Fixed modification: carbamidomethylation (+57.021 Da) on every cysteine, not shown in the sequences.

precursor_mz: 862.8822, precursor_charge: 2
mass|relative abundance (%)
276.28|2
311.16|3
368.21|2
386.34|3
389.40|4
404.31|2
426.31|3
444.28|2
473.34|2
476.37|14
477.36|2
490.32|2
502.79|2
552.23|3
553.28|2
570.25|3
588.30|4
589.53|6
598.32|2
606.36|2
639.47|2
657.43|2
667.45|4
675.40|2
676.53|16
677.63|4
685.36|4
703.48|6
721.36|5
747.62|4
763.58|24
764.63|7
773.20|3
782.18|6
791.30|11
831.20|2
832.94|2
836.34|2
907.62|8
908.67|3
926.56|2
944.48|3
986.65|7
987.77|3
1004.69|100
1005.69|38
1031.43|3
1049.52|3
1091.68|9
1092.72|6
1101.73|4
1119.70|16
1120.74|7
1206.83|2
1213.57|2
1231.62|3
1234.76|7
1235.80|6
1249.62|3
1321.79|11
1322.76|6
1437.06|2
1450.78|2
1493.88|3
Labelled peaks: y2 = 276.28 | y3 = 389.40 | y4 = 476.37 | y5 = 589.53 | y6 = 676.53 | y7 = 763.58 | y9 = 907.62 | y10 = 1004.69 | y11 = 1119.70 | y12 = 1234.76 | y13 = 1321.79 | y15 = 1493.88 | y15++ = 747.62 | y16++ = 791.30 | b5 = 404.31 | b7 = 606.36 | b8 = 721.36 | b12 = 1049.52 | b14 = 1249.62 | y10-H2O = 986.65 | y11-H2O = 1101.73 | b5-H2O = 386.34 | b6-H2O = 473.34 | b7-H2O = 588.30 | b8-H2O = 703.48 | b11-H2O = 944.48 | b12-H2O = 1031.43 | b14-H2O = 1231.62 | y4 isotope = 477.36 | y6 isotope = 677.63 | y7 isotope = 764.63 | y9 isotope = 908.67 | y10-H2O isotope = 987.77 | y10 isotope = 1005.69 | y11 isotope = 1120.74 | y12 isotope = 1235.80 | y13 isotope = 1322.76
Assignment: GSSGDSDS(+27.99)PGSSSLSLTR, probable, 90%
Formula: C66H109N21O33
Precursor mass error: +0.1 ppm
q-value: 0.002
Observed mass: 1723.750 Da
Stretches of unproven order: G1-S2, G4-D5, G10-S11, T17-R18

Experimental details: The sample comes from Homo sapiens. Recorded for this sample: strain: MDA-MB-231; material: cells; extract: avidin pulldown of biotinylated proteins. Digested with trypsin. Acquisition was done on LTQ Orbitrap Velos. Expect fragment mass errors of up to 0.5 m/z.